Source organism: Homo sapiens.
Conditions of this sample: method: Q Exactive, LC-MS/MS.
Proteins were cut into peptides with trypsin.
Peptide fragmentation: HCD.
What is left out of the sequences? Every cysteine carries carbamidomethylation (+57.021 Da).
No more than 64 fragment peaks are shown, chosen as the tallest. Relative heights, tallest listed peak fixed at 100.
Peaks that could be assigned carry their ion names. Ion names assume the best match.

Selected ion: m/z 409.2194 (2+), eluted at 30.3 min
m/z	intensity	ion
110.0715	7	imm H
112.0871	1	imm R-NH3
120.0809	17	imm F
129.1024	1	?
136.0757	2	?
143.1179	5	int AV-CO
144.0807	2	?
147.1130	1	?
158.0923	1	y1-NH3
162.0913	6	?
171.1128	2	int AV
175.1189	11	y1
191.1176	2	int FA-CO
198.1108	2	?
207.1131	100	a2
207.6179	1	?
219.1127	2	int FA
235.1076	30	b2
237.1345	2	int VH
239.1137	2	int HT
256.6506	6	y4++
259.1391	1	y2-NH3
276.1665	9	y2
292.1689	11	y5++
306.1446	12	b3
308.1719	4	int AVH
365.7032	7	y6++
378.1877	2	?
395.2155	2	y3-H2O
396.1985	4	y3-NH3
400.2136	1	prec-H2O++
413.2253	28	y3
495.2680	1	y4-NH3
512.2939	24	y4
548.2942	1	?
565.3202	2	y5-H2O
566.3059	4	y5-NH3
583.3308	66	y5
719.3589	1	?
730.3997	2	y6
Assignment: SFAVHTR - 99%
Mods: none
Formula: C36H56N12O10
Calculated mass: 816.4242 Da
Explained intensity: 95%
Cleavages seen: 6 of 6
Source protein: Aspartate dehydrogenase domain-containing protein (ASPDH, A6ND91)
Position in protein: 239-245